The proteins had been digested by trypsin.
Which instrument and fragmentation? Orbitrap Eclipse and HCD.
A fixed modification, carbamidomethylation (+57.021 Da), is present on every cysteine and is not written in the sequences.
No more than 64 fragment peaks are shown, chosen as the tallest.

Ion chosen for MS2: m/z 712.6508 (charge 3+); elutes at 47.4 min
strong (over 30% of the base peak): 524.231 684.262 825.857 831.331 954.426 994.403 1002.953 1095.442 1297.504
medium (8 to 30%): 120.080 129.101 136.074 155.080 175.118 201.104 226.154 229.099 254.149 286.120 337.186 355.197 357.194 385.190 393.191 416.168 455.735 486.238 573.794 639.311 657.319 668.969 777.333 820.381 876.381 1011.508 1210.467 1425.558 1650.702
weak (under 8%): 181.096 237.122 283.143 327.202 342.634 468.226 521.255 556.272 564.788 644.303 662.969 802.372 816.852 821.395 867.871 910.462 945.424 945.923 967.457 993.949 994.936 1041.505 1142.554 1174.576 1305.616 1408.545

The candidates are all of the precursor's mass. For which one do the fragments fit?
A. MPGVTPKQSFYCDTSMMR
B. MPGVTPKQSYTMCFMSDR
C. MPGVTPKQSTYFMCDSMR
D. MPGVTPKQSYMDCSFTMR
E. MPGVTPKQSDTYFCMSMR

Answer: E, MPGVTPKQSDTYFCMSMR.

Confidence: 0.99
Interpreted peaks:
120.080 → immonium F
136.074 → immonium Y
155.080 → internal PG
175.118 → y1
201.104 → a2
226.154 → internal PK
229.099 → b2
254.149 → internal PGV
286.120 → b3
327.202 → internal TPK
342.634 → y5^2+
355.197 → internal PGVT
357.194 → a4
385.190 → b4
393.191 → y3
416.168 → y6^2+
468.226 → b5-18
486.238 → b5
521.255 → b10^2+
524.231 → y4
556.272 → internal PKQSD
644.303 → b12-18^2+
657.319 → internal PKQSDT
668.969 → y17^3+
684.262 → y5
777.333 → y12^2+
816.852 → y13-18^2+
825.857 → y13^2+
831.331 → y6
867.871 → y14-17^2+
876.381 → y14^2+
945.424 → y16-18^2+
945.923 → y16-18^2+ isotope
954.426 → y16^2+
993.949 → y17-18^2+
994.403 → y7
1002.953 → y17^2+
1041.505 → b10
1095.442 → y8
1142.554 → b11
1210.467 → y9
1297.504 → y10
1305.616 → b12
1408.545 → y11-17
1425.558 → y11
1650.702 → y13